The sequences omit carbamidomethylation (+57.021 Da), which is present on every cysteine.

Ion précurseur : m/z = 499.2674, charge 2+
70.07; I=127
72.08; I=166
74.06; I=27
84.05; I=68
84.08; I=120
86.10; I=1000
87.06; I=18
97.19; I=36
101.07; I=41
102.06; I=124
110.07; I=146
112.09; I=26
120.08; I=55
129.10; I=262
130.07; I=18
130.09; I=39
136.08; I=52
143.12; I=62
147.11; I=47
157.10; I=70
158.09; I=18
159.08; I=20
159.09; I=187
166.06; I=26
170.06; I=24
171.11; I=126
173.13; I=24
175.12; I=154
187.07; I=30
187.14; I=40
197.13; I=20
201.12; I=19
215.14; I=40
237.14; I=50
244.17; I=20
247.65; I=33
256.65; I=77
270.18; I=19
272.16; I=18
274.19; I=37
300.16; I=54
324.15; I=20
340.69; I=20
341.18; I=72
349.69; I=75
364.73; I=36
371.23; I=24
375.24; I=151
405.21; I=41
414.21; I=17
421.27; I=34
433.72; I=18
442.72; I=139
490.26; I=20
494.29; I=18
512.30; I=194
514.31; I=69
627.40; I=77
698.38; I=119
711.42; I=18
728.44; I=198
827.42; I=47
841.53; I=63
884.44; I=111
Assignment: LGEWHTVR (prob. 0.99)
Mods: none | Theoretical neutral mass: 996.5141 Da | Precursor error: +6.1 ppm | Explained intensity: 68% | Precursor neutral mass: 996.520 Da | Order taken from the database: none
Peak annotations:
- L/I immonium, 86.10
- y4, 512.30
- W immonium, 159.09
- V immonium, 72.08
- y1, 175.12
- y3, 375.24
- H immonium, 110.07
- y7++, 442.72
- b2, 171.11
- E immonium, 102.06
- y5, 698.38
- y7, 884.44
- y4++, 256.65
- y5++, 349.69
- y5-NH3++, 341.18
- E-H2O immonium, 84.05
- a2, 143.12
- b3, 300.16
- y6, 827.42
- y6-H2O++, 405.21
- y2, 274.19
- y4-H2O++, 247.65
- int. GE, 187.07
- T immonium, 74.06
- R-NH3 immonium, 112.09
- int. TV-CO, 173.13
- int. GE-CO, 159.08
- parent-H2O++, 490.26
- int. WH, 324.15
- y5-H2O++, 340.69
- int. TV, 201.12
- a3, 272.16
- y4-H2O, 494.29
- y1-NH3, 158.09
- y7-H2O++, 433.72
- y6++, 414.21

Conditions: Digestion of the proteins employed trypsin. Measured on Q Exactive HF.